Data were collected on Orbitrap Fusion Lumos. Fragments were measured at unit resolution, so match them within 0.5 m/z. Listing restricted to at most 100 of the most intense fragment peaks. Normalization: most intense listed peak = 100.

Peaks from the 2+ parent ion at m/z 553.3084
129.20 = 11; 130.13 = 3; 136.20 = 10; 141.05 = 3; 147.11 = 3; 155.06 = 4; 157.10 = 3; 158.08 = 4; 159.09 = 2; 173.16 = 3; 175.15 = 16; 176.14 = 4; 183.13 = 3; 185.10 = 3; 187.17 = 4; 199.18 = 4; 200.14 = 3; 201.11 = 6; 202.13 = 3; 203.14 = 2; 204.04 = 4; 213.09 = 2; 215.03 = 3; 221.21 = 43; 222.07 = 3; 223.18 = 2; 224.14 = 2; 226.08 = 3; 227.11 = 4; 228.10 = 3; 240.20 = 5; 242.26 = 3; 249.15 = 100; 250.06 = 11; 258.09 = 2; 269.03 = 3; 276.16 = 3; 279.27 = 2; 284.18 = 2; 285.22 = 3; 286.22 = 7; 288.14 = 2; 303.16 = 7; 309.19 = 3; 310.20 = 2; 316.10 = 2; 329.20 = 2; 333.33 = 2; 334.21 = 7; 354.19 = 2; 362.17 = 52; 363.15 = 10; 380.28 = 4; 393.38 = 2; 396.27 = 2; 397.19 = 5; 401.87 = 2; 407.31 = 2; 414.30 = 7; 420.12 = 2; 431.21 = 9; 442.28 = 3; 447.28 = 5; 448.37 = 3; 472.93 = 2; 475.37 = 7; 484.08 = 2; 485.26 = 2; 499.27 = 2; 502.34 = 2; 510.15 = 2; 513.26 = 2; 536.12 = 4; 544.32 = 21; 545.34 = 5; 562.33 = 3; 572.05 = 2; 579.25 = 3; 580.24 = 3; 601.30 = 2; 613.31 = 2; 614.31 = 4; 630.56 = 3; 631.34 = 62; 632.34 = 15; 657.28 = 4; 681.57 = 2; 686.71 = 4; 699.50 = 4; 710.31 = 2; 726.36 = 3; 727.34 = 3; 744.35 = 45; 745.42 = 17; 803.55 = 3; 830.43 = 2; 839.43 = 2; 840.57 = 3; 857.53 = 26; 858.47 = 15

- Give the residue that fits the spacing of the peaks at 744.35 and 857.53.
  A gap of 113.18 fits leucine or isoleucine (L/I), residue mass 113.08.

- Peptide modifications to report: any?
  Yes. Modification(s): ammonia loss on the N-terminus.

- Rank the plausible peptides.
  [-17.0265]-QHLLSLQQR [confident]

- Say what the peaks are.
  m/z 249.15: b2
m/z 631.34: y5
m/z 362.17: b3
m/z 744.35: y6
m/z 221.21: a2
m/z 857.53: y7
m/z 745.42: y6 isotope
m/z 175.15: y1
m/z 632.34: y5 isotope
m/z 858.47: y7 isotope
m/z 363.15: b3 isotope
m/z 431.21: y3
m/z 303.16: y2
m/z 334.21: a3
m/z 614.31: y5-NH3
m/z 158.08: y1-NH3
m/z 562.33: b5
m/z 157.10: y1-H2O
m/z 613.31: y5-H2O

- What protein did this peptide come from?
  YLP motif-containing protein 1 (Ylpm1, Q9R0I7), residues 251 to 259.

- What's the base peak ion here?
  The peak at m/z 249.15 is b2: the first 2 residues (QH), charge 1+.